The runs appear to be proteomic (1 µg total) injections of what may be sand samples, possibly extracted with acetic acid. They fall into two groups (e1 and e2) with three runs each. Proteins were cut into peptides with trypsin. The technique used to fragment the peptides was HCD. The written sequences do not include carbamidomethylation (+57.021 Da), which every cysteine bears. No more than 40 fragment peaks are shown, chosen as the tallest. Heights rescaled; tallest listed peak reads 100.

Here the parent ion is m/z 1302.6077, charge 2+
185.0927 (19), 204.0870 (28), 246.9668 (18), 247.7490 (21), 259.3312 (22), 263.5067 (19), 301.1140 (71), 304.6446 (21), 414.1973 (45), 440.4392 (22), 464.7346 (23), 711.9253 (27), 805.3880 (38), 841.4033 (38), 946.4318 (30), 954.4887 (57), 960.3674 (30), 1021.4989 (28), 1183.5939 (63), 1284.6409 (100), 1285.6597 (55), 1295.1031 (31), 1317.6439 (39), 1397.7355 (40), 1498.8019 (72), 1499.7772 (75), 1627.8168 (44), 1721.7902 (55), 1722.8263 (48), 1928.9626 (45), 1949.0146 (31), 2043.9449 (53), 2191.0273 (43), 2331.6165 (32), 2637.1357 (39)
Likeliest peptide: NGELFDDWETLTTQLSYSTLDR 0.90
Modified residues: none
Elemental formula: C114H170N28O42
Calculated monoisotopic mass: 2603.2027 Da
Mass error: -0.7 ppm
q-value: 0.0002
Assigned peaks: y11 = 1284.6409, b3 = 301.1140, y10 = 1183.5939, y8 = 954.4887, y17 = 2043.9449, b4 = 414.1973, y14 = 1627.8168, y18 = 2191.0273, y12 = 1397.7355, y7 = 841.4033, b8-NH3 = 960.3674